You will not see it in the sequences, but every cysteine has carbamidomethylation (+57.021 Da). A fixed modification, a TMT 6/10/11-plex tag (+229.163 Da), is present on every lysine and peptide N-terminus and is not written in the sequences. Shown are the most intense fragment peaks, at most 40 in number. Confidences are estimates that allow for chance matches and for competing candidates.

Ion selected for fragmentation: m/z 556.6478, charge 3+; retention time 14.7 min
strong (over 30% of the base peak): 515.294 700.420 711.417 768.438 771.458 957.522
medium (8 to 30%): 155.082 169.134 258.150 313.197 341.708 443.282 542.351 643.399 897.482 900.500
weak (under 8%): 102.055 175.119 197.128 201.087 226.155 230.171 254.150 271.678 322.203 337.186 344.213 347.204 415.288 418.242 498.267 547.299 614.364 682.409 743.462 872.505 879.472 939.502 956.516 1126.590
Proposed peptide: NVVTGAEGPVPATAR, 99%
Mods: only the fixed ones
Calculated monoisotopic mass: 1666.9205 Da
Intensity explained: 91%
Bond coverage: 13 of 14
Order not shown by the fragments: T13-A14
Peak identities: 102.055 = imm E, 155.082 = internal GP, 169.134 = internal PV-CO, 175.119 = y1, 197.128 = internal PV, 201.087 = internal AE, 230.171 = whole tag, 254.150 = internal GPV, 258.150 = y5++, 344.213 = b1, 347.204 = y3, 415.288 = a2, 418.242 = y4, 443.282 = b2, 498.267 = y5-NH3, 515.294 = y5, 542.351 = b3, 614.364 = y6, 643.399 = b4, 682.409 = b5-H2O, 700.420 = b5, 711.417 = y7, 743.462 = a6, 768.438 = y8, 771.458 = b6, 872.505 = a7, 879.472 = y9-H2O, 897.482 = y9, 900.500 = b7, 957.522 = b8, 1126.590 = y12

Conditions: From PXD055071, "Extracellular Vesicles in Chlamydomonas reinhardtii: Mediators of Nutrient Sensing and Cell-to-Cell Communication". The sample under study is from Chlamydomonas reinhardtii. The protease here was trypsin. Instrument: Orbitrap Fusion; fragmentation: HCD.